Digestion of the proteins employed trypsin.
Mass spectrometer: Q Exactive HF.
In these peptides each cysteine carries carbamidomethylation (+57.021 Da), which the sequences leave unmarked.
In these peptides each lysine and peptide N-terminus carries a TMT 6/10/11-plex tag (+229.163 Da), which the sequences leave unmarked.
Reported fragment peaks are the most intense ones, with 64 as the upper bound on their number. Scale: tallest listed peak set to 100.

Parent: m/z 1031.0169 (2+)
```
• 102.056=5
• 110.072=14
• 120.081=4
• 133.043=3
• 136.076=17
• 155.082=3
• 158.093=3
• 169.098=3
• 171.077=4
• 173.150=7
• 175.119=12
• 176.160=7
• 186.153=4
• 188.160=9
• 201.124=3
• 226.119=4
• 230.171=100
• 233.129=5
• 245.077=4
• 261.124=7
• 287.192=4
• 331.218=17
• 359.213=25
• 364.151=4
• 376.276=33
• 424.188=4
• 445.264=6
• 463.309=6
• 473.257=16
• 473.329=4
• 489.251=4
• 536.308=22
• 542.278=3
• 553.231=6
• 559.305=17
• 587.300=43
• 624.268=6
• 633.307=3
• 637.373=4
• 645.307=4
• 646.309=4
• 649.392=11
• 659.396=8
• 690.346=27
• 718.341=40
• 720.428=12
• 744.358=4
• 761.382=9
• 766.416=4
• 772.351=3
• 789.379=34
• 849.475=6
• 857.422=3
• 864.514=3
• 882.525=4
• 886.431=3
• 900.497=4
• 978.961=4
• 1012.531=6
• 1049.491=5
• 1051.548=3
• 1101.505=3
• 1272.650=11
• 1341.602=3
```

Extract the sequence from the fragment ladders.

The neutral mass of the precursor (m/z 1031.0169, 2+) is 2060.019 Da.

Starting from water plus a proton (19.018), the y series reads from the C-terminus:
y1 376.276: +357.258 = K(+229.16)
y2 536.308: +160.032 = C(+57.02)
y3 649.392: +113.084 = L/I
y4 720.428: +71.036 = A
y5 849.475: +129.047 = E
y6 1012.531: +163.056 = Y
y8 1272.650: +260.119 = possibly L/I + M(+15.99), or P + Y (order not shown)
MH+ minus the last y ion: 788.38 = residues not identified by this step

From the N-terminus, the b series, with one proton (1.007) as its origin:
b1 359.213: +358.206 = E with the terminal +229.16
b2 473.257: +114.044 = N
b3 587.300: +114.043 = N
b4 718.341: +131.041 = M
b5 789.379: +71.038 = A
b6 886.431: +97.052 = P
b7 1049.491: +163.060 = Y
b9 1341.602: +292.111 = possibly E + Y (order not shown)

The matched peptide reads ENNMAPYYEALCK and has a calculated mass of 2060.011 Da. The steps do not tell L from I, so the letters chosen there are not shown by the ladders.

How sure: almost certain, 99%
Peak identities: y1 at 376.276; y2 at 536.308; y3 at 649.392; y4 at 720.428; y5 at 849.475; y6 at 1012.531; y8 at 1272.650; b1 at 359.213; b2 at 473.257; b3 at 587.300; b4 at 718.341; b5 at 789.379; b6 at 886.431; b7 at 1049.491; b9 at 1341.602; b5-NH3 at 772.351; a1 at 331.218; a2 at 445.264; a3 at 559.305; a4 at 690.346; a5 at 761.382; int. AP at 169.098; int. PY-CO at 233.129; int. PY at 261.124; int. YEA at 364.151; int. PYY at 424.188; int. PYYE at 553.231; int. PYYEA at 624.268; Imm-E at 102.056; Imm-C(cam) at 133.043; Imm-Y at 136.076; cleaved tag at 230.171